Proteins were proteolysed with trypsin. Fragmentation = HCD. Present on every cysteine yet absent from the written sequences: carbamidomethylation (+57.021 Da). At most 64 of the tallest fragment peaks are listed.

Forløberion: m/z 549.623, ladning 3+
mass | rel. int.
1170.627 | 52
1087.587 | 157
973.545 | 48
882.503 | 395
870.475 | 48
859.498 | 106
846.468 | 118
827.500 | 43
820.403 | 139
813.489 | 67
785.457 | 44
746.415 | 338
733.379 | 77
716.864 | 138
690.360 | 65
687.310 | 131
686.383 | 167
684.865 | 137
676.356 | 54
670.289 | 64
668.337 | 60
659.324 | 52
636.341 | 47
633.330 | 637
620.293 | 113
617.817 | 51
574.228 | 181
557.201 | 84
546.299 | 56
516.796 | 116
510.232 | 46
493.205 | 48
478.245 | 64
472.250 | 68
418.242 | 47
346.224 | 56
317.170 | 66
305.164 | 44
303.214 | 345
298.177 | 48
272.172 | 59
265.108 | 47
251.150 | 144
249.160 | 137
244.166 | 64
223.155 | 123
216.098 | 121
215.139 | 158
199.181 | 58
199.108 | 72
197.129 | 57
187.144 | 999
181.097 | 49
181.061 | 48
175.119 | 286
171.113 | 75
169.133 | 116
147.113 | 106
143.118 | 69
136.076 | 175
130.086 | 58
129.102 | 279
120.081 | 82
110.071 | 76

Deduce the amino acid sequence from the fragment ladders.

Charge 3+ and m/z 549.623 put the neutral mass of the precursor at 1645.847 Da.

The y ions, taken from the C-terminus, build up from water plus a proton (19.018):
y1 175.119: +156.101 = R
y2 303.214: +128.095 = K
y3 418.242: +115.028 = D
y4 546.299: +128.057 = Q
y5 633.330: +87.031 = S
y6 746.415: +113.085 = L/I
y7 859.498: +113.083 = L/I
y8 973.545: +114.047 = N
y9 1087.587: +114.042 = N
Interval from the last y ion to the full peptide (MH+): 559.27 = residues not identified by this step

These singly charged ions give only part of the sequence: [gap 559.27]NNLLSQDKR. Leu and Ile weigh the same, so both are written L.

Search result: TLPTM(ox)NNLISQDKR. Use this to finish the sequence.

559.27 Da is TLPTM(ox), whose residues add up to 559.268.
Peptide mass: 1645.846 Da (calculated).

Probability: 0.99
Interpreted peaks:
175.119 y1
303.214 y2
418.242 y3
546.299 y4
633.330 y5
317.170 y5 2+
746.415 y6
859.498 y7
973.545 y8
1087.587 y9
617.817 y10 2+
668.337 y11 2+
716.864 y12 2+
478.245 y12 3+
215.139 b2
1170.627 y10-CH4SO
636.341 y11-CH4SO 2+
684.865 y12-CH4SO 2+
197.129 b2-H2O
187.144 a2
171.113 internal PT-CO
181.097 internal PT-H2O
199.108 internal PT
216.098 internal SQ
574.228 internal PTM(ox)NN
687.310 internal PTM(ox)NNL